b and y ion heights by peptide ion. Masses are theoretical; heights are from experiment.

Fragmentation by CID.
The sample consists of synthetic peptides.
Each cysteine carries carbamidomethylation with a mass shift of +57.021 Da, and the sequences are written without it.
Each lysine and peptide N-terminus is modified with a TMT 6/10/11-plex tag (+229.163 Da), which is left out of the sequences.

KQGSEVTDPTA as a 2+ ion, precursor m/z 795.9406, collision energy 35
288.155 1 y3+
494.795 5 b5++
544.329 3 b6++
587.428 1 b1+
594.853 3 b7++
652.367 100 b8++
700.893 2 b9++
715.487 1 b2+
732.341 3 y7+
751.417 8 b10++
988.583 1 b5+
1087.651 2 b6+
1188.699 1 b7+
1303.726 5 b8+

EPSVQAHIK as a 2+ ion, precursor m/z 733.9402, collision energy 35
359.213 81 b1+
376.276 70 y1+
413.261 1 y5++
456.266 3 b2+
462.795 25 y6++
489.360 47 y2+
506.311 5 y7++
543.298 6 b3+
546.306 17 b8++
554.837 41 y8++
626.419 39 y3+
642.366 26 b4+
697.456 57 y4+
770.425 25 b5+
825.514 19 y5+
841.462 24 b6+
924.583 3 y6+
978.521 26 b7+
1011.615 4 y7+
1091.605 35 b8+
1108.668 100 y8+

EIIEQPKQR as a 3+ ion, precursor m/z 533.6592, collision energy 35
175.119 9 y1+
303.178 2 y2+
359.213 17 b1+
379.248 13 y4++
443.277 100 y5++
472.297 25 b2+
507.798 3 y6++
564.340 11 y7++
585.381 32 b3+
620.882 33 y8++
648.900 22 b7++
660.435 1 y3+
712.929 41 b8++
714.424 81 b4+
757.488 8 y4+
842.482 13 b5+
885.547 2 y5+
1014.589 2 y6+

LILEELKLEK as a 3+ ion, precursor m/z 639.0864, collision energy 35
343.254 36 b1+
376.276 29 y1+
456.338 29 b2+
488.334 29 y4++
505.318 24 y2+
544.876 100 y5++
569.422 19 b3+
609.397 64 y6++
618.402 33 y3+
649.428 31 b7++
673.918 24 y7++
698.465 26 b4+
705.970 29 b8++
730.460 52 y8++
770.492 55 b9++
787.002 69 y9++
827.508 31 b5+
940.592 12 b6+
975.660 5 y4+

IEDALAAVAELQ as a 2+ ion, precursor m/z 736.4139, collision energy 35
260.160 17 y2+
389.203 7 y3+
460.240 37 y4+
559.309 23 y5+
630.346 13 y6+
658.361 7 b4+
701.383 17 y7+
771.445 17 b5+
814.467 3 y8+
842.482 27 b6+
913.519 60 b7+
1012.588 100 b8+
1083.625 27 b9+
1212.667 43 b10+
1325.751 20 b11+

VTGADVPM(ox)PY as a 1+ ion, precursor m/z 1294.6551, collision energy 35
430.286 2 b2+
487.308 3 b3+
523.222 3 y4+
558.345 6 b4+
673.372 93 b5+
772.440 100 b6+
869.493 5 b7+
966.424 1 y9+
1016.528 19 b8+
1113.581 2 b9+

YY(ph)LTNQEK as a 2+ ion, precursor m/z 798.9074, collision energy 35
376.276 22 y1+
393.234 9 b1+
505.318 11 y2+
633.377 9 y3+
636.263 11 b2+
747.420 14 y4+
749.347 100 b3+
848.468 19 y5+
850.395 2 b4+
961.552 16 y6+
964.438 11 b5+
1092.496 10 b6+
1204.581 14 y7+
1221.539 21 b7+

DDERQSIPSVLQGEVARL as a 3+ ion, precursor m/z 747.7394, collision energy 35
345.197 14 b1+
359.240 3 y3+
373.188 4 b4++
437.217 3 b5++
458.309 9 y4+
460.224 46 b2+
480.733 9 b6++
537.275 15 b7++
584.838 5 y11++
585.801 4 b8++
587.351 4 y5+
589.267 8 b3+
629.317 9 b9++
641.380 5 y12++
644.373 11 y6+
678.852 11 b10++
684.896 6 y13++
735.393 9 b11++
772.431 10 y7+
799.423 13 b12++
826.976 13 y15++
827.934 13 b13++
873.426 3 b5+
885.515 10 y8+
891.497 100 y16++
892.455 29 b14++
941.989 5 b15++
949.010 14 y17++
960.458 3 b6+
977.508 8 b16++
984.584 4 y9+
1055.558 6 b17++
1071.616 3 y10+
1073.542 8 b7+
1168.668 23 y11+
1170.595 3 b8+
1281.753 1 y12+
1368.785 1 y13+
1496.843 1 y14+

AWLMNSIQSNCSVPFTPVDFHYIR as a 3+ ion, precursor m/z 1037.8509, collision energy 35
451.266 5 y3+
487.287 5 b2+
523.775 10 y8++
574.298 8 y9++
588.325 8 y4+
600.371 22 b3+
647.833 5 y10++
696.359 15 y11++
731.411 15 b4+
735.394 27 y5+
745.893 10 y12++
789.409 8 y13++
845.454 18 b5+
850.421 15 y6+
869.424 12 y14++
926.446 8 y15++
932.486 22 b6+
949.489 15 y7+
969.962 10 y16++
1045.570 22 b7+
1046.542 43 y8+
1090.533 8 y18++
1134.049 2 y19++
1147.589 20 y9+
1173.629 27 b8+
1256.591 5 y21++
1260.661 10 b9+
1294.658 5 y10+
1313.133 8 y22++
1331.143 2 b21++
1374.704 12 b10+
1391.711 100 y11+
1406.173 5 y23++
1412.675 5 b22++
1469.217 15 b23++
1490.779 5 y12+
1534.734 2 b11+
1577.811 8 y13+
1621.766 2 b12+
1720.835 20 b13+

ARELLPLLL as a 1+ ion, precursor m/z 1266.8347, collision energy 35
457.308 15 b2+
568.407 3 y5+
586.351 18 b3+
681.491 6 y6+
699.435 20 b4+
812.519 52 b5+
909.572 5 b6+
966.635 15 y8+
1022.656 33 b7+
1135.740 100 b8+

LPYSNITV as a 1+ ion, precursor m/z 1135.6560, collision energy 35
343.254 13 b1+
440.307 2 b2+
603.370 16 b3+
690.402 17 b4+
793.409 73 y7+
804.445 85 b5+
917.529 100 b6+
1018.577 64 b7+

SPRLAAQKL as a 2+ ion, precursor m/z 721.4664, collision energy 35
317.202 9 b1+
342.224 1 b4++
413.261 1 b6++
414.255 2 b2+
477.290 3 b7++
489.360 11 y2+
563.369 30 y8++
570.356 14 b3+
617.418 9 y3+
655.919 100 b8++
683.440 2 b4+
688.456 25 y4+
754.477 8 b5+
759.493 17 y5+
825.514 9 b6+
872.577 32 y6+
953.573 9 b7+
1028.678 1 y7+
1125.731 13 y8+

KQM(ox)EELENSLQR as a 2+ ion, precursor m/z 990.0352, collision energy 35
416.262 9 y3+
503.294 14 y4+
559.278 10 y9++
587.428 52 b1+
617.337 100 y5+
632.796 1 y10++
681.871 7 b7++
715.487 31 b2+
738.892 3 b8++
746.379 20 y6+
782.408 12 b9++
838.950 9 b10++
859.463 87 y7+
862.522 12 b3+
902.979 43 b11++
991.565 2 b4+
1117.548 14 y9+
1120.607 30 b5+
1233.691 14 b6+
1264.584 7 y10+
1362.734 57 b7+
1392.642 18 y11+
1476.777 9 b8+
1563.809 4 b9+
1676.893 5 b10+
1804.952 23 b11+